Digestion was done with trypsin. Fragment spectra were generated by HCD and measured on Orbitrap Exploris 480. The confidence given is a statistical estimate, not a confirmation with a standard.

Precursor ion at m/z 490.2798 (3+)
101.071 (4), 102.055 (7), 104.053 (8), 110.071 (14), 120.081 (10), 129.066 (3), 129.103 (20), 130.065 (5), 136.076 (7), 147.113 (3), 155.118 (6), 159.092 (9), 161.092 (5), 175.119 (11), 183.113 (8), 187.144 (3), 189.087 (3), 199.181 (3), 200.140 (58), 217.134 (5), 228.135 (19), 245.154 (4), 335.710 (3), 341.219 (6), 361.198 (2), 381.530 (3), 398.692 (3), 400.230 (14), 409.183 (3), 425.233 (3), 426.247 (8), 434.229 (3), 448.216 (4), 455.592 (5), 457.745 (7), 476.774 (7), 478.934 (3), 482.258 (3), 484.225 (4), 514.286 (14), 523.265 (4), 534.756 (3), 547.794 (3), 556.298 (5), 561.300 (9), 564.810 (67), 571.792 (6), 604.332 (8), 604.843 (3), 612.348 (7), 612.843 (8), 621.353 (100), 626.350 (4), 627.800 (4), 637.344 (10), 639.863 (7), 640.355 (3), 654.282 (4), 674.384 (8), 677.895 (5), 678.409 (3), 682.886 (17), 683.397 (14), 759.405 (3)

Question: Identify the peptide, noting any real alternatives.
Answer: NLLTLDEKNPRR
How sure: 0.99

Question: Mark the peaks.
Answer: 621.353 (y10^2); 564.810 (y9^2); 200.140 (a2); 228.135 (b2); 514.286 (y8^2); 400.230 (y6^2); 175.119 (y1); 561.300 (b10-17^2); 612.843 (y10-17^2); 612.348 (y10-18^2); 102.055 (Imm-E); 457.745 (y7^2); 341.219 (b3); 677.895 (y11^2); 556.298 (y9-17^2); 335.710 (y5^2)